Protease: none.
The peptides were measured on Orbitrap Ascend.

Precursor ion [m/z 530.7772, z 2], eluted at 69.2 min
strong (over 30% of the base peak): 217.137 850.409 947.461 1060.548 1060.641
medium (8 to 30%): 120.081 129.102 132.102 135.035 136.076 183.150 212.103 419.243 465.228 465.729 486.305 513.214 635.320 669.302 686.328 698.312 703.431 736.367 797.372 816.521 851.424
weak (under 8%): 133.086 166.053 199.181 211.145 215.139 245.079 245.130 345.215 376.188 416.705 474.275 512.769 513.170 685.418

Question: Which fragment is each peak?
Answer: 132.102 y1, 419.243 y3, 635.320 y5, 736.367 y6, 850.409 y7, 947.461 y8, 211.145 b2, 465.228 b8 2+, 416.705 y7-H2O 2+, 183.150 a2, 1060.548 prec, 212.103 internal PN

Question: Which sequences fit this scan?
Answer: LPNTTDMRL
Probability: 0.99

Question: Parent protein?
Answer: A-kinase anchor protein 1, mitochondrial (AKAP1, Q92667), residues 111 to 119.

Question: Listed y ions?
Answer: y1, y3, y5, y6, y7 and y8.